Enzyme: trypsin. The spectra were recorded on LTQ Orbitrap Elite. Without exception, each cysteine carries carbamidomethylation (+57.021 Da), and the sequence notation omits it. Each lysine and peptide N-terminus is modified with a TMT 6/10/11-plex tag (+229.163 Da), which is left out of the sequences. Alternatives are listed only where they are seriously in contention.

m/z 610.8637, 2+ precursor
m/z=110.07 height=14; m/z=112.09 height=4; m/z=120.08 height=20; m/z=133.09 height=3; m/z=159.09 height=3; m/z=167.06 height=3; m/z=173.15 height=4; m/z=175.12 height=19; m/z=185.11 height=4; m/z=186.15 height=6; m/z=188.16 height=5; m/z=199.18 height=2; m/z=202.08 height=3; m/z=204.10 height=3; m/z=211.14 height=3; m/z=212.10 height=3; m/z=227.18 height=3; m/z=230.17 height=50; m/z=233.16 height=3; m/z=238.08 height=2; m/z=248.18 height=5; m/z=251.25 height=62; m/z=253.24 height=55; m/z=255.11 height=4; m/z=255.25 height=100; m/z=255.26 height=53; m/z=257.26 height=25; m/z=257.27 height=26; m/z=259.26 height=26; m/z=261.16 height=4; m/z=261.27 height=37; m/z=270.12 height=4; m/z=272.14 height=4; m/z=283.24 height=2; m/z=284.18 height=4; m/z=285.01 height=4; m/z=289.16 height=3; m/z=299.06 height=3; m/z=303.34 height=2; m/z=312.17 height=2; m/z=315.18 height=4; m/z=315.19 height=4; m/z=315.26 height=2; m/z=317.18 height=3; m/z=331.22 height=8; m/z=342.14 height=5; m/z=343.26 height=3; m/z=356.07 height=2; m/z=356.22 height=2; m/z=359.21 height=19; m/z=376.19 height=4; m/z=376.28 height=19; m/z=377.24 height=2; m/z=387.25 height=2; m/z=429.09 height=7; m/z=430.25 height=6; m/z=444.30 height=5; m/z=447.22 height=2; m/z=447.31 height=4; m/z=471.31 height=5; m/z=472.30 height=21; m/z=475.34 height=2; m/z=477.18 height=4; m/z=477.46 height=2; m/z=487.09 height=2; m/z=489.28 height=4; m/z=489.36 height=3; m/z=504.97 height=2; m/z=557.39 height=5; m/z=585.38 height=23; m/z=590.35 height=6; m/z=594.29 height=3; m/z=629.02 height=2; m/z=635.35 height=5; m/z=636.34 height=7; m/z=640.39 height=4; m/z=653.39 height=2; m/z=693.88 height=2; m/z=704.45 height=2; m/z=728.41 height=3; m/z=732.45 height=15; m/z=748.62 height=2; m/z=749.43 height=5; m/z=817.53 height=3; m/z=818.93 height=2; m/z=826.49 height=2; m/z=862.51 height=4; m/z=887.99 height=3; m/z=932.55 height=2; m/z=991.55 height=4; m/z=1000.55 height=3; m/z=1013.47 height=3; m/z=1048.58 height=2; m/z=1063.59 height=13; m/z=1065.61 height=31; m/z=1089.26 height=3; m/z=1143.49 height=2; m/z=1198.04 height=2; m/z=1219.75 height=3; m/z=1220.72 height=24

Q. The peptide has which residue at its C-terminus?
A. Arginine, i.e. R.

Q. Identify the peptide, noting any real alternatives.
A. ELIFLSNR - 99%

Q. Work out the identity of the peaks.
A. 175.12: y1; 289.16: y2; 376.19: y3; 489.28: y4; 636.34: y5; 749.43: y6; 862.51: y7; 359.21: b1; 472.30: b2; 585.38: b3; 732.45: b4; 272.14: y2-17; 331.22: a1; 444.30: a2; 557.39: a3; 704.45: a4; 1220.72: p; 112.09: imm(R-17); 120.08: imm(F); 230.17: intact tag

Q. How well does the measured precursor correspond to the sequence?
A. Theory gives m/z 610.8637; the error is then +0.1 ppm.

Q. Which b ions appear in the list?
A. b1, b2, b3 and b4.

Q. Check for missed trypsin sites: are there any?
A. No missed sites.